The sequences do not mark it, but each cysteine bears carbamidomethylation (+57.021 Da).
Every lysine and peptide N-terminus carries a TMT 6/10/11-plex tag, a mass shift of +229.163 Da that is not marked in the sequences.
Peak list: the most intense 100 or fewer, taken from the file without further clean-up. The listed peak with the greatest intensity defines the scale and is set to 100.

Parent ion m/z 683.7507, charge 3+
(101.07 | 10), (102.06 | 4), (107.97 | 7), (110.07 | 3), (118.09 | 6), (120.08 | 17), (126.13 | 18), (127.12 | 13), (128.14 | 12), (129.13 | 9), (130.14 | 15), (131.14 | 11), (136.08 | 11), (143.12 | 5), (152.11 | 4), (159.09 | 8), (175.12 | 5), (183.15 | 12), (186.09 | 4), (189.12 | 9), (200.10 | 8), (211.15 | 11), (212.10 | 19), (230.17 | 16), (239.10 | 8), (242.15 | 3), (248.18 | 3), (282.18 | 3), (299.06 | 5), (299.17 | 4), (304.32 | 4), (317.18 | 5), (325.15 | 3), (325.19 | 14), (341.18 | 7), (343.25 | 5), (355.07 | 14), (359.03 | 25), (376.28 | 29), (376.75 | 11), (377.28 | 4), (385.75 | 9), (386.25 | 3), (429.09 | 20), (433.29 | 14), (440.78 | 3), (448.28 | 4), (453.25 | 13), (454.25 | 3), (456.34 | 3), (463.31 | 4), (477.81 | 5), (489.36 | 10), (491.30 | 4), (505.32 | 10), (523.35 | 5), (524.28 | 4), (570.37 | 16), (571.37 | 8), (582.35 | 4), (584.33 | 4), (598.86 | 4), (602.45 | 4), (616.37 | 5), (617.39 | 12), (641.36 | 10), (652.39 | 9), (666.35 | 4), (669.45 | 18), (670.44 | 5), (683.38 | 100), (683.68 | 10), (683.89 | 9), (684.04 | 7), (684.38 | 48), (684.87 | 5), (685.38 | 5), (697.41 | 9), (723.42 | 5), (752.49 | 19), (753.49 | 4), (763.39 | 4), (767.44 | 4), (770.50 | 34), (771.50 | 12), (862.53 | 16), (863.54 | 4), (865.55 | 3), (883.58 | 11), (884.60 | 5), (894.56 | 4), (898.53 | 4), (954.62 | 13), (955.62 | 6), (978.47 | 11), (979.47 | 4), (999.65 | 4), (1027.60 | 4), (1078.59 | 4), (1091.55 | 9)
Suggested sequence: LLGGVTIAQGGVLPNIQAV
Assignment confidence: 0.99
Competing matches: -
Elemental formula: C90[13C]4H162N23[15N]O26 | Error: +5.2 ppm | Backbone bonds with an ion: 11 of 18 | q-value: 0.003 | Precursor neutral mass: 2048.230 Da | Termini: one end was not made by the enzyme
Peak labels:
y1+	118.09
y2+	189.12
y3+	317.18
y6+	641.36
b1+	343.25
b2+	456.34
b4+	570.37
b5+	669.45
b6+	770.50
b7+	883.58
b8+	954.62
y3-H2O+	299.17
y11-NH3+	1078.59
b6-H2O+	752.49
int. LPN	325.19
int. PNIQ	453.25
int. PNIQA	524.28
immonium Q	101.07
intact tag	230.17
tag reporter	126.13
tag reporter	127.12
tag reporter	128.14
tag reporter	129.13
tag reporter	130.14
tag reporter	131.14
int. PNIQ isotope	454.25
b6-H2O+ isotope	753.49
b6+ isotope	771.50
b8+ isotope	955.62

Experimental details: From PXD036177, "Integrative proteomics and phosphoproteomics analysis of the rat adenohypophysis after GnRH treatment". Sample: Rattus norvegicus. For digestion, trypsin was used. Data were collected with HCD fragmentation on Q Exactive HF.